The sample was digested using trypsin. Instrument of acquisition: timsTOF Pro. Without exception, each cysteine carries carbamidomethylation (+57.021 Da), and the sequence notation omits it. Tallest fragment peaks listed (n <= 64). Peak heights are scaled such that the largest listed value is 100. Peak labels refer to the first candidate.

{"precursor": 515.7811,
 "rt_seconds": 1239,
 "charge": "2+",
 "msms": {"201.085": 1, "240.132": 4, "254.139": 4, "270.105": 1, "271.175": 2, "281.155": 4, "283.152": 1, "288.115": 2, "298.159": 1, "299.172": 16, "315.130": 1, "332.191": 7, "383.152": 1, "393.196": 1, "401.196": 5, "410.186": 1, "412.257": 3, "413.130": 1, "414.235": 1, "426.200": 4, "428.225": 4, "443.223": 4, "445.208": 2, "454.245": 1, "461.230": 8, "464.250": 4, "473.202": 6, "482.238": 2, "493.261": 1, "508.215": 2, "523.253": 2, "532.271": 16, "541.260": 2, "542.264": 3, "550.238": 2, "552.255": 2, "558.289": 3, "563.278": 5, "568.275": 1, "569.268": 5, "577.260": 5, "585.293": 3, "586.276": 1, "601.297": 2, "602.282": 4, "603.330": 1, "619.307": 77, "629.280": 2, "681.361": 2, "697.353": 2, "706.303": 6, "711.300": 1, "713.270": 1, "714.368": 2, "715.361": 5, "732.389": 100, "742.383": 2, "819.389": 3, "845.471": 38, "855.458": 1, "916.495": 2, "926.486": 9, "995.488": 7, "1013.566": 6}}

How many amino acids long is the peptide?
10 amino acid residues.

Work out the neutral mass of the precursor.
Evaluating 2 × (m/z − 1.00728) gives 1029.548 Da.

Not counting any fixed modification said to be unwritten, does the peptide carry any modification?
No, there is none to report.

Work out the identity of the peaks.
332.191 → y3 +NAK
461.230 → y4 +E
532.271 → y5 +A
619.307 → y6 +S
732.389 → y7 +L
845.471 → y8 +L
916.495 → y9 +A
299.172 → b3 +NAL
412.257 → b4 +L
443.223 → y4-H2O
601.297 → y6-H2O
602.282 → y6-NH3
714.368 → y7-H2O
715.361 → y7-NH3
414.235 → y8-H2O(2+)
681.361 → b7-H2O
271.175 → a3
201.085 → internal AE
315.130 → internal AEN

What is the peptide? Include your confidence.
NALLSAENAK
Conf.: very strong
Alternative assignments: -

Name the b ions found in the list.
b3 and b4.